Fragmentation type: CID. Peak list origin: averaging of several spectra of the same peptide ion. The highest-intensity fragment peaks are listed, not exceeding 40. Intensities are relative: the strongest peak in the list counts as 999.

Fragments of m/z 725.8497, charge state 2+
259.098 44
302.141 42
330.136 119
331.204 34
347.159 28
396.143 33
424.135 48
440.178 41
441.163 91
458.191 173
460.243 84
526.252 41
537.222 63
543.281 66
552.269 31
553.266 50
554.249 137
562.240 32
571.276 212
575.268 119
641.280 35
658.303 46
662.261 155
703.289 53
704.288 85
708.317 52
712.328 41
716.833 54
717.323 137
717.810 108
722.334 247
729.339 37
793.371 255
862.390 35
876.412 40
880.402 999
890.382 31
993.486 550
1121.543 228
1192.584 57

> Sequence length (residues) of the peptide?
The peptide has 14 residues.

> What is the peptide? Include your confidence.
GSNAQISAFDEGVR (0.99)

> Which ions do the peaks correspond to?
259.098 [b3]; 302.141 [a4]; 330.136 [b4]; 331.204 [y3]; 440.178 [b5-H2O]; 441.163 [b5-NH3]; 458.191 [b5]; 460.243 [y4]; 543.281 [a6]; 552.269 [y10-H2O++]; 553.266 [b6-H2O]; 554.249 [b6-NH3]; 571.276 [b6]; 575.268 [y5]; 641.280 [b7-NH3]; 658.303 [b7]; 716.833 [prec-H2O++]; 717.323 [prec-NH3++]; 722.334 [y6]; 729.339 [b8]; 793.371 [y7]; 862.390 [y8-H2O]; 876.412 [b9]; 880.402 [y8]; 993.486 [y9]; 1121.543 [y10]; 1192.584 [y11]

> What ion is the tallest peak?
Ion y8 is the peak at m/z 880.402: the last 8 residues (SAFDEGVR), charge 1+.

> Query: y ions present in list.
y3, y4, y5, y6, y7, y8, y9, y10 and y11.

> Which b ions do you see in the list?
b3, b4, b5, b6, b7, b8 and b9.